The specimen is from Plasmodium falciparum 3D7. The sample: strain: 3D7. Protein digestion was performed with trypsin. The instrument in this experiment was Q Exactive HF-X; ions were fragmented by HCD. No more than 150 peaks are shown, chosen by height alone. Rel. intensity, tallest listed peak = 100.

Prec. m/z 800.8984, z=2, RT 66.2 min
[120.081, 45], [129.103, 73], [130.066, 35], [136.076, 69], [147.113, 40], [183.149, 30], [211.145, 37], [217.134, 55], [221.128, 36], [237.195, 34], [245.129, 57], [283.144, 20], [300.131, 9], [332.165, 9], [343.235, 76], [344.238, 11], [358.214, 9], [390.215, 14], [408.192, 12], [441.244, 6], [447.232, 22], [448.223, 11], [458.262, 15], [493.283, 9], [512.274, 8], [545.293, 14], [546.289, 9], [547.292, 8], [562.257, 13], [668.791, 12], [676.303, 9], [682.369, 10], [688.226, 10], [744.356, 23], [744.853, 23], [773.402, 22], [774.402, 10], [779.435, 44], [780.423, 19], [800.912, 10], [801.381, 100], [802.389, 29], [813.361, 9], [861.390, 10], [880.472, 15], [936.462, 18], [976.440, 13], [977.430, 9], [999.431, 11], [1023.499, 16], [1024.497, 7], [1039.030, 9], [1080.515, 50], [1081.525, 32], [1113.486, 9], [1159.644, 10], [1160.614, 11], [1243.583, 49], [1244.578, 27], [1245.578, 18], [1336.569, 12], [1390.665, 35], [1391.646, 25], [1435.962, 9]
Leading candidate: IPFYGSYSEVDPVK
Confidence: very high
Alternative assignments: none
Elemental formula: C76H109N15O23
Monoisotopic mass: 1599.7821 Da
Explained intensity: 57%
Bonds covered: 10 of 13
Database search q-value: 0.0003
Taxon: Plasmodium falciparum
Measured neutral mass: 1599.782 Da
Annotated peaks: 147.113 = y1; 343.235 = y3; 458.262 = y4; 773.402 = y7; 936.462 = y8; 1023.499 = y9; 1080.515 = y10; 1243.583 = y11; 1390.665 = y12; 744.356 = y13(2+); 211.145 = b2; 358.214 = b3; 129.103 = y1-H2O; 183.149 = a2; 217.134 = internal PF-CO; 245.129 = internal PF; 408.192 = internal PFY; 120.081 = immonium F; 136.076 = immonium Y; 344.238 = y3 13C; 744.853 = y13(2+) 13C; 774.402 = y7 13C; 1024.497 = y9 13C; 1081.525 = y10 13C; 1244.578 = y11 13C; 1245.578 = y11 13C2